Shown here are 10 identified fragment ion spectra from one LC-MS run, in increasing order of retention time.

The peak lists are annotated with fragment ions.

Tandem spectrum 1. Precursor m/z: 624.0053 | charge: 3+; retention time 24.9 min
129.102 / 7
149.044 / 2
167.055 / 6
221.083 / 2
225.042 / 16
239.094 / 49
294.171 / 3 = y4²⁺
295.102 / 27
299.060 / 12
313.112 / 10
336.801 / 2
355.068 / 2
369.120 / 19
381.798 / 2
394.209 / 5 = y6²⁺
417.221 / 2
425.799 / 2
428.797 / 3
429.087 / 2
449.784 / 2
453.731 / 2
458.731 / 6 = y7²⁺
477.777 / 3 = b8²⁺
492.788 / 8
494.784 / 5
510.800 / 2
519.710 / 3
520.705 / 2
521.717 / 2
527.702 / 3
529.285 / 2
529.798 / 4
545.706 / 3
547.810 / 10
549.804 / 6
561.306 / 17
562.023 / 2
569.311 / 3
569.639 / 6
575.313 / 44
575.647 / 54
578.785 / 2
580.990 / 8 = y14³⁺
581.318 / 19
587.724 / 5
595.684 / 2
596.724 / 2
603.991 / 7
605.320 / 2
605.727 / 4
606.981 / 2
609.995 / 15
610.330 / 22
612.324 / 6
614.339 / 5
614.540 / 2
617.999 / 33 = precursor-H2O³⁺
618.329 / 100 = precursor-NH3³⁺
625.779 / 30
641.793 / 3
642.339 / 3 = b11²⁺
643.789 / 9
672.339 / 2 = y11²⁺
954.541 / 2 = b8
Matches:
  EKLRRAAEEAERQRQ (probable)
Molecular formula: C75H132N30O26
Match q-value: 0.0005
Source protein: Hepatocyte growth factor-regulated tyrosine kinase substrate (HGS, O14964)
Precursor neutral mass: 1868.994 Da

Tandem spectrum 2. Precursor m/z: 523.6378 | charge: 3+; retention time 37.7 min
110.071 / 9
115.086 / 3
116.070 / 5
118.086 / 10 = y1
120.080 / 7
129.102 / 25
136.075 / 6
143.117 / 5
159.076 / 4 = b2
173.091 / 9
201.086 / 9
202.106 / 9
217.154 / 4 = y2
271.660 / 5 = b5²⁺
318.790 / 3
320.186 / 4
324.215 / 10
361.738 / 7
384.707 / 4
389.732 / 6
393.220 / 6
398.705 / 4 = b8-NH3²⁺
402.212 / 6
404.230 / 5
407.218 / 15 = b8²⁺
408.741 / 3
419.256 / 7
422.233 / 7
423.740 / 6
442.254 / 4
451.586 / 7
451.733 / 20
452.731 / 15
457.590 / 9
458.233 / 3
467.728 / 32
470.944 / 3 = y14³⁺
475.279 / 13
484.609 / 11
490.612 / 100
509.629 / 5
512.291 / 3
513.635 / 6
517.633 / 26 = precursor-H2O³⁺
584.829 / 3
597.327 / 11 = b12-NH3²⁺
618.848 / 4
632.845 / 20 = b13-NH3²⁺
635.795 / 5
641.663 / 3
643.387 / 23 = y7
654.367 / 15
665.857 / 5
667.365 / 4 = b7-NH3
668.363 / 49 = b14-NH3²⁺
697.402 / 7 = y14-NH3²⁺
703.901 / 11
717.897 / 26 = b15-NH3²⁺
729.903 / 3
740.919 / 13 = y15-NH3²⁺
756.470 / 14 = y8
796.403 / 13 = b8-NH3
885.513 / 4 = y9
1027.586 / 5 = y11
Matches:
  ASARRAAELGARAAVV (probable)
Molecular formula: C65H117N25O20
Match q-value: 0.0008
Source protein: Glutathione reductase, mitochondrial (GSR, P00390)
Precursor neutral mass: 1567.892 Da

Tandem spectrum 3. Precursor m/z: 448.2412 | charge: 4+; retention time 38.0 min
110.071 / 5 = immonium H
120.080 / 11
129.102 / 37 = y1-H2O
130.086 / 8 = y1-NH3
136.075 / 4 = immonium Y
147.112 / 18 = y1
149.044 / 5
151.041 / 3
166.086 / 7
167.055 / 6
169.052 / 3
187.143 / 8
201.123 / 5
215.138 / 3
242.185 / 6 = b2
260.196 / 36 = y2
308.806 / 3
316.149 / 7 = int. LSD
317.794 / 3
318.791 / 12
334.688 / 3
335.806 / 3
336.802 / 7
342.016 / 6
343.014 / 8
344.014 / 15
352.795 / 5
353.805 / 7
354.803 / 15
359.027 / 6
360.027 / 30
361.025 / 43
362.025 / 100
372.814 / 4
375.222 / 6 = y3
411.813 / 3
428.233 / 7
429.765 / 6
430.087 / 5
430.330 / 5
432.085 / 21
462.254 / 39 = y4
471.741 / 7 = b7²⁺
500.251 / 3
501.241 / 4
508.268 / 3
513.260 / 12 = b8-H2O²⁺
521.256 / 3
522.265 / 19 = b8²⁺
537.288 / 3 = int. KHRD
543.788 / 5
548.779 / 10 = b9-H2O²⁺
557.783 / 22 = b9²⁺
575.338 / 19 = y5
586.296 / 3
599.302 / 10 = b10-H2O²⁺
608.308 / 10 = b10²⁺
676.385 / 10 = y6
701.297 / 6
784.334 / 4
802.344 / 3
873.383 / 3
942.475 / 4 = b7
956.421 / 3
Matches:
  LKHRDYETATLSDIK (confident)
Molecular formula: C78H128N22O26
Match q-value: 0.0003
Source protein: Alpha-actinin-4 (ACTN4, O43707)
Precursor neutral mass: 1788.936 Da

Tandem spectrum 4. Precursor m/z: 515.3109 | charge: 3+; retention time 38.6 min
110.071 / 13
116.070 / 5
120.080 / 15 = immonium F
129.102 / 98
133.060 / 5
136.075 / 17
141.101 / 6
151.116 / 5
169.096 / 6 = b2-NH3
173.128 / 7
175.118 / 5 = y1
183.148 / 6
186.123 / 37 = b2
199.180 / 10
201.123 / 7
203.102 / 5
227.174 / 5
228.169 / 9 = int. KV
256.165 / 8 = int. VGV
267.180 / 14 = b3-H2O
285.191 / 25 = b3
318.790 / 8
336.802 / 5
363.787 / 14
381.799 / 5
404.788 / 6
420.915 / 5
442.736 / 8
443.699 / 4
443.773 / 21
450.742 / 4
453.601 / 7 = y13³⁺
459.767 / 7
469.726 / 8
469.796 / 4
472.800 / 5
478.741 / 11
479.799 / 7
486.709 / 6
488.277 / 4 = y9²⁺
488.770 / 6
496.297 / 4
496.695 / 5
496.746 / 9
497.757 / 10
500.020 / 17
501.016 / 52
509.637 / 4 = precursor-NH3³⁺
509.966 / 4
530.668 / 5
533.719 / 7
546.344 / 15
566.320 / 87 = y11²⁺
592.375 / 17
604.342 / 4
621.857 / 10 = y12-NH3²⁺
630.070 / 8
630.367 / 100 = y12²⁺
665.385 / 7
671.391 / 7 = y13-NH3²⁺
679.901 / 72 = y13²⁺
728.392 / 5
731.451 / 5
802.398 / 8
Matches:
  GKVKVGVNGFGRIGR (probable)
Molecular formula: C68H118N24O17
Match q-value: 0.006
Source protein: Glyceraldehyde-3-phosphate dehydrogenase (GAPDH, P04406)
Precursor neutral mass: 1542.911 Da

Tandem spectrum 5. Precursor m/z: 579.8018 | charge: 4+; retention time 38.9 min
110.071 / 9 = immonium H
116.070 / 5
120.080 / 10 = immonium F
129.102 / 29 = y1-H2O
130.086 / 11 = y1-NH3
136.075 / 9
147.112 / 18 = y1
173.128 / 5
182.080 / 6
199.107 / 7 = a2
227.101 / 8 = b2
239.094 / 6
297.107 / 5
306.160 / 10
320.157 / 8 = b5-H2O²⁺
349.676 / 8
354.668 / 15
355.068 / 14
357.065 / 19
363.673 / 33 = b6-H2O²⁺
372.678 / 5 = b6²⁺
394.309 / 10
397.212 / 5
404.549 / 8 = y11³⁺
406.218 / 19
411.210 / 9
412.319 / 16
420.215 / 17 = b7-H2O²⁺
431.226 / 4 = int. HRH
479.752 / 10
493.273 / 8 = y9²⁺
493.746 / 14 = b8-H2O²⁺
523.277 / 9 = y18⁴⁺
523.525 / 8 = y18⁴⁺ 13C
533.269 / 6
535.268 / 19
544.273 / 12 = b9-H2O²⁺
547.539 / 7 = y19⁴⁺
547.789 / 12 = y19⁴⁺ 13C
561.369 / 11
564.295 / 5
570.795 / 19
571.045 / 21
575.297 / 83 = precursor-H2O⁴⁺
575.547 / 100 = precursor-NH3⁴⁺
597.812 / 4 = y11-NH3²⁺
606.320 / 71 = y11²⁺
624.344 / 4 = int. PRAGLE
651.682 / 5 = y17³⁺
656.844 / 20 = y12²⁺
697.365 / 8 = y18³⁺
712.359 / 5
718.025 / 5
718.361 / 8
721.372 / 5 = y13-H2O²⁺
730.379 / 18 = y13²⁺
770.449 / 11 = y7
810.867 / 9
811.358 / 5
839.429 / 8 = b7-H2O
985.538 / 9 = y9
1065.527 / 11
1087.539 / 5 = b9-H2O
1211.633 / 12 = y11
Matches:
  EPHRHSIFTPETNPRAGLEK (probable)
Molecular formula: C101H158N32O31
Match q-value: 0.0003
Source protein: Plasminogen (PLG, P00747)
Precursor neutral mass: 2315.178 Da

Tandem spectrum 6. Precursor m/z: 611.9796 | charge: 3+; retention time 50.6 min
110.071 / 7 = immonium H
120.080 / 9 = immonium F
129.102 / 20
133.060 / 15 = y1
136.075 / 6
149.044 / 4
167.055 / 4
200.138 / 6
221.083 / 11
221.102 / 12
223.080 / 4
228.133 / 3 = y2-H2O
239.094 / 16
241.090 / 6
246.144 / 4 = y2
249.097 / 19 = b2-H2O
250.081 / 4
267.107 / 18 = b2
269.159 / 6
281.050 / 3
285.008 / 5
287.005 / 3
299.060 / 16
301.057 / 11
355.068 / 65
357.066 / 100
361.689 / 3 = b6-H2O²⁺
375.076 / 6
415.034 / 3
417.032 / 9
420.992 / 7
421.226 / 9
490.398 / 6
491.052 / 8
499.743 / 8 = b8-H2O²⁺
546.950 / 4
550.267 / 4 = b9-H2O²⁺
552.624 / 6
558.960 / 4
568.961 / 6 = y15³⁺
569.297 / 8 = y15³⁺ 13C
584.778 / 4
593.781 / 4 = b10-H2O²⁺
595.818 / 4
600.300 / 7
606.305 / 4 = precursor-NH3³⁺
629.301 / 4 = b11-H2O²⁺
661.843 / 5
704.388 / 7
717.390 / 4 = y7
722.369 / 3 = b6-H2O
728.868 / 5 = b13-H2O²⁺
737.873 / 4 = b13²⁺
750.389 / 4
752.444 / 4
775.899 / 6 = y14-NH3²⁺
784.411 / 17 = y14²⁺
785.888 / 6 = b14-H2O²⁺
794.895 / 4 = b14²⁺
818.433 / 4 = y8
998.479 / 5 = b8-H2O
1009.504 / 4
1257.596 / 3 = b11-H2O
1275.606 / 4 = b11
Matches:
  EHGIRFFETSAKANIN (probable)
Molecular formula: C81H124N24O25
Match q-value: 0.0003
Source protein: Ras-related protein Rab-10 (RAB10, P61026)
Precursor neutral mass: 1832.917 Da

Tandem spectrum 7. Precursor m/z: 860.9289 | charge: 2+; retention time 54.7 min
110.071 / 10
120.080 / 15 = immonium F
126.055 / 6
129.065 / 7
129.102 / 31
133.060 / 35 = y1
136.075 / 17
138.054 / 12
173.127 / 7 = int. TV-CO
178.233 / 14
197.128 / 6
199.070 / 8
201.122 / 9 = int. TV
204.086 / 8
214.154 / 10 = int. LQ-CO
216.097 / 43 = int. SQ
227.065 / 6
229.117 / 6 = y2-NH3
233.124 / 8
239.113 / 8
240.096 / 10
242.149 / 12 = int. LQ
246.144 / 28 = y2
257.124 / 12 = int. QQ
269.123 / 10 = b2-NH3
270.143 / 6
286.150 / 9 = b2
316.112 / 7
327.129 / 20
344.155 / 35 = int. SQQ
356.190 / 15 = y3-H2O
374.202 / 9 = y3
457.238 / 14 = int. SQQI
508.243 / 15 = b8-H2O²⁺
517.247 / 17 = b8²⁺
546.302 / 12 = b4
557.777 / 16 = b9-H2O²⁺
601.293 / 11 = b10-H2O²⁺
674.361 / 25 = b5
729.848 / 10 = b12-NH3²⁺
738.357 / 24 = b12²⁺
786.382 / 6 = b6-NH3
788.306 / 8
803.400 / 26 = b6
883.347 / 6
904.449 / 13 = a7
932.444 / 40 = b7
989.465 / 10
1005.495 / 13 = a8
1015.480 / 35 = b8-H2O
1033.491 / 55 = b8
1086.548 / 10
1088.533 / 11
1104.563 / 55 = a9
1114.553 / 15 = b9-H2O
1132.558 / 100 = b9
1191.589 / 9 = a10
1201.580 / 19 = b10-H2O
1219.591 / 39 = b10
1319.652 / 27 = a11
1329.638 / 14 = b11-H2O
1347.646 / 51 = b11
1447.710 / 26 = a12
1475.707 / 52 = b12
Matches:
  ERFLQEETVSQQIN (confident)
Molecular formula: C73H117N21O27
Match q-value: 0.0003
Source protein: Olfactomedin-like protein 2B (OLFML2B, Q68BL8)
Precursor neutral mass: 1719.843 Da

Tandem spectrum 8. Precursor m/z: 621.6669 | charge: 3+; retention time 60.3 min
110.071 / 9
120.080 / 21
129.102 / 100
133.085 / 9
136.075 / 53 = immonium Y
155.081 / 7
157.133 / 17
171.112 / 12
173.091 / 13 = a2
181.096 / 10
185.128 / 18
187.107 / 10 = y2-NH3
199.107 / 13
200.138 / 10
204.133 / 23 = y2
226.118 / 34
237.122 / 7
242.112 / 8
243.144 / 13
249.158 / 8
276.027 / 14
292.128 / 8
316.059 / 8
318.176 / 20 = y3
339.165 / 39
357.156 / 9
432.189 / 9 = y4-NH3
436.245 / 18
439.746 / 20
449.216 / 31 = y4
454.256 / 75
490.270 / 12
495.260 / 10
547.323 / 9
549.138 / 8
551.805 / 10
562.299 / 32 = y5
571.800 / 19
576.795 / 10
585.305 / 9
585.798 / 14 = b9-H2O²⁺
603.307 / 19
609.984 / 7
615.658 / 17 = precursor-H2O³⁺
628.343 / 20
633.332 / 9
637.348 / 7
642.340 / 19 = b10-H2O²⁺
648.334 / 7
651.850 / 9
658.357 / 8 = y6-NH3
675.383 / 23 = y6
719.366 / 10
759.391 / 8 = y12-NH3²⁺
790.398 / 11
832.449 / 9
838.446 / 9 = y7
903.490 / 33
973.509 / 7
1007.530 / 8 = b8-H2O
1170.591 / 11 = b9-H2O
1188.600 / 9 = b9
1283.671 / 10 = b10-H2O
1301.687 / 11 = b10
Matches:
  EAKIRYYTYLIMNKG (probable)
Molecular formula: C86H135N21O23S
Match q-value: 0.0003
Source protein: Complement C3 (C3, P01024)
Precursor neutral mass: 1861.979 Da

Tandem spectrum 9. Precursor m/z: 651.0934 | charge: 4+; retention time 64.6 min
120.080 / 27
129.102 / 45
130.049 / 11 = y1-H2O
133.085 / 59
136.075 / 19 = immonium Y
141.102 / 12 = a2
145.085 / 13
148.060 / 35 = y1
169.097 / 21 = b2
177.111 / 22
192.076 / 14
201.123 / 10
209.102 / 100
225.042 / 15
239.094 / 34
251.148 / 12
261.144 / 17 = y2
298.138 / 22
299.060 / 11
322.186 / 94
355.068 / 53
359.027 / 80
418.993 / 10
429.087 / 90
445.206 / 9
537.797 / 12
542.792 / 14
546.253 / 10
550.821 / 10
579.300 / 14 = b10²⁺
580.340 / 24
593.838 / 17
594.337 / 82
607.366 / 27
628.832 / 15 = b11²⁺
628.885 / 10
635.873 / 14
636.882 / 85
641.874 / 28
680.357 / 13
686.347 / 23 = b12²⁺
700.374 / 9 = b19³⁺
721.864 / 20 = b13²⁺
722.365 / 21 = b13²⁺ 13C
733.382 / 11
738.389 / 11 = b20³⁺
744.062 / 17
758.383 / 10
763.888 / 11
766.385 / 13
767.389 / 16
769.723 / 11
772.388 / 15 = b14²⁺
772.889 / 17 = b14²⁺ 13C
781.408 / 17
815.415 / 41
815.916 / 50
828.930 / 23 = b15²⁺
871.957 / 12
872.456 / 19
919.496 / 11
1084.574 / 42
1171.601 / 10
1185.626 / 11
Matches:
  APSLRPKDYEVDATLKSLNNQIE (confident)
Molecular formula: C113H185N31O39
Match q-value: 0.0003
Source protein: Collagen alpha-2(I) chain (COL1A2, P08123)
Precursor neutral mass: 2600.344 Da

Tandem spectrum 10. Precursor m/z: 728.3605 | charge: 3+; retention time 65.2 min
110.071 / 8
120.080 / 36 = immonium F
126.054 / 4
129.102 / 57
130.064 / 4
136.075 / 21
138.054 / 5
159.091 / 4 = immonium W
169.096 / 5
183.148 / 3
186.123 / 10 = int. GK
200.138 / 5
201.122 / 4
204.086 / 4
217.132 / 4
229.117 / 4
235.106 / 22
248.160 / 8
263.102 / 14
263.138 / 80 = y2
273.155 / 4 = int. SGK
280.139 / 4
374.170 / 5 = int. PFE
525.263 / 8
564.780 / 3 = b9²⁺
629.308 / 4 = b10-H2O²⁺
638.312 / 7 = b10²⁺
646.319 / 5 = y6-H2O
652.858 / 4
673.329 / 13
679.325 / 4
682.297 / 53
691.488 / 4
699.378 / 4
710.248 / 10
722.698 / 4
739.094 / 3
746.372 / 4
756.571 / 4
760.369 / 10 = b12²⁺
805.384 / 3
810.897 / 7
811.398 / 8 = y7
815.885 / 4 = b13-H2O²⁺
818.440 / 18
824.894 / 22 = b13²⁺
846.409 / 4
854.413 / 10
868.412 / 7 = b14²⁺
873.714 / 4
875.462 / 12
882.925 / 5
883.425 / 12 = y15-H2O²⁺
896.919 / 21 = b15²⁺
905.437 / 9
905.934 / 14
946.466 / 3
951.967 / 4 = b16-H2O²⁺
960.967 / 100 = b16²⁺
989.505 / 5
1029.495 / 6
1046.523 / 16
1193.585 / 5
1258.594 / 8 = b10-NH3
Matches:
  WGREERQSVFPFESGKPF (confident)
Molecular formula: C101H143N27O28
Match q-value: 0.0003
Source protein: Galectin-3 (LGALS3, P17931)
Precursor neutral mass: 2182.060 Da

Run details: Material from Homo sapiens was analysed. Conditions of this sample: material: tumor tissue; clinical group: clear cell renal cell carcinoma; extract: HLA class II peptides (Tü39 and L243 immunoprecipitation). These are peptides measured without any protease digest. Setup: LTQ Orbitrap, HCD.